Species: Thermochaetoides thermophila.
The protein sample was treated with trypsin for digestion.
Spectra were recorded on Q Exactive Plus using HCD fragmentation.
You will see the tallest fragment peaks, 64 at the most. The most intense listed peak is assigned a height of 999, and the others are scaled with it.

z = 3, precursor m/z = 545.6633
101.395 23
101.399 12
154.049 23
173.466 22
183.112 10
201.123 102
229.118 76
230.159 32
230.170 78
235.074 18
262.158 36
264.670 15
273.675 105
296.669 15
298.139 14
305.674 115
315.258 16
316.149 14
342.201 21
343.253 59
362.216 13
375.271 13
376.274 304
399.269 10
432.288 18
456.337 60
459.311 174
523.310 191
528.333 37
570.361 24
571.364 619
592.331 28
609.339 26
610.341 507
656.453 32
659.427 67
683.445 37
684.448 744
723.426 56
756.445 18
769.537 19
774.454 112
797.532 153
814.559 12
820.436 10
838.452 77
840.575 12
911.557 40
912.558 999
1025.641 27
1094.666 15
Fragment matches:
| m/z | ion |
|---|---|
| 376.274 | y1 |
| 523.310 | y2 |
| 262.158 | y2^2 |
| 610.341 | y3 |
| 305.674 | y3^2 |
| 723.426 | y4 |
| 362.216 | y4^2 |
| 838.452 | y5 |
| 343.253 | b1 |
| 456.337 | b2 |
| 571.364 | b3 |
| 684.448 | b4 |
| 797.532 | b5 |
| 912.558 | b6 |
| 1025.641 | b7 |
| 459.311 | y2-64 |
| 230.159 | y2-64^2 |
| 592.331 | y3-18 |
| 273.675 | y3-64^2 |
| 296.669 | y3-18^2 |
| 659.427 | y4-64 |
| 774.454 | y5-64 |
| 820.436 | y5-18 |
| 1094.666 | b8-18 |
| 315.258 | a1 |
| 656.453 | a4 |
| 769.537 | a5 |
| 183.112 | internal IS-18 |
| 201.123 | internal IS |
| 229.118 | internal LD |
| 235.074 | internal SM[Oxidation] |
| 298.139 | internal DIS-18 |
| 316.149 | internal DIS |
| 342.201 | internal LDL |
| 230.170 | cleaved tag |
Possible sequences:
  [TMT6plex]-LLDLLDISM[Oxidation]K[TMT6plex] - 0.99
PTMs: a TMT 6/10/11-plex tag on the N-terminus, oxidation on M9 and a TMT 6/10/11-plex tag on K10
Mass error: -3.0 ppm
Cleavages seen: 9 of 9
Organism: Chaetomium thermophilum
Observed mass: 1633.968 Da
Residues whose order the peaks leave open: none